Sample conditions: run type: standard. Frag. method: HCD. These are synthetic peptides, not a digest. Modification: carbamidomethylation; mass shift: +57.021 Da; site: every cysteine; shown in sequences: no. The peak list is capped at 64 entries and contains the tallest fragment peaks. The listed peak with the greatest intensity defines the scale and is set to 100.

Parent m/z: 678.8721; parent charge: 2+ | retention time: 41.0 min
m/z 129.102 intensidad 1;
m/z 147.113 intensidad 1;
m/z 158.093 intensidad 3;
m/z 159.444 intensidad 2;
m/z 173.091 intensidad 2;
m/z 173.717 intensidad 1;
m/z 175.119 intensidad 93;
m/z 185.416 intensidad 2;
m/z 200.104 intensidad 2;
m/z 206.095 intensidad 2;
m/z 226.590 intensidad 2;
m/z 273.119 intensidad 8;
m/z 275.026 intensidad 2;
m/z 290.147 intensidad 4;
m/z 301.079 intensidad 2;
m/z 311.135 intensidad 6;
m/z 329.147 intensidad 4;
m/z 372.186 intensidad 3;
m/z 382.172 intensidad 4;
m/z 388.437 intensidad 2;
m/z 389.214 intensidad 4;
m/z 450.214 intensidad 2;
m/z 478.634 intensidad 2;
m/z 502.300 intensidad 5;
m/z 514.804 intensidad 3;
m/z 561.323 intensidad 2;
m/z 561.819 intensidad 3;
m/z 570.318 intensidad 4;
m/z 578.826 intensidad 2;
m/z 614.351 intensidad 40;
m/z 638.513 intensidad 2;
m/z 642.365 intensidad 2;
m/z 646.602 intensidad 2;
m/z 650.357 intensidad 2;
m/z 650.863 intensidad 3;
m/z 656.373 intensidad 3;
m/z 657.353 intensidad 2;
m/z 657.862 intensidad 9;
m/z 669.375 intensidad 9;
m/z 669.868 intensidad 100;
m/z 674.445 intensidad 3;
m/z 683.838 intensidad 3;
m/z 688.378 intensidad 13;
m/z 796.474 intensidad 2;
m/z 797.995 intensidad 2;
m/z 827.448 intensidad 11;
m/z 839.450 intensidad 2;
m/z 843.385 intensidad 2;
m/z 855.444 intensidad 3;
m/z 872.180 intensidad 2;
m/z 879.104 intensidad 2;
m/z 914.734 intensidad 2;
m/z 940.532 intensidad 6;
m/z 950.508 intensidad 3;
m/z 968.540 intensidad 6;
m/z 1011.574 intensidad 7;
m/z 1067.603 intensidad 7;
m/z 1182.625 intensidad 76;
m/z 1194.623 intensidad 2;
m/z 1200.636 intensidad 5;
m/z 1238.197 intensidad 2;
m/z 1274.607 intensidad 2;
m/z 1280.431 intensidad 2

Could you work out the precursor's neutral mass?
Multiplying (m/z − 1.00728) by 2 gives a neutral mass of 1355.730 Da.

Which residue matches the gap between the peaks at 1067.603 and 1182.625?
The two peaks differ by 115.022; this matches aspartate (D), residue mass 115.027.

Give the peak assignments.
175.12 = y1, 290.15 = y2, 389.21 = y3, 502.30 = y4, 688.38 = y5, 514.80 = y8(2+), 578.83 = y9(2+), 614.35 = y10(2+), 329.15 = b3, 669.38 = b6, 855.44 = b7, 968.54 = b8, 1067.60 = b9, 1182.63 = b10, 158.09 = y1-17, 273.12 = y2-17, 372.19 = y3-17, 827.45 = y6-17, 940.53 = y7-17, 1011.57 = y8-17, 570.32 = y9-17(2+), 311.14 = b3-18, 382.17 = b4-18, 950.51 = b8-18, 173.09 = a2, 669.87 = precursor-18(2+), 200.10 = internal AQ

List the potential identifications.
EAQALRWLVDR (0.99)

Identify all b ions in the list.
b3, b6, b7, b8, b9 and b10.

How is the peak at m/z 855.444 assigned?
For m/z 855.444, the assignment is b7: the first 7 residues (EAQALRW), charge 1+.

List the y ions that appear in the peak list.
y1, y2, y3, y4, y5, y8, y9 and y10.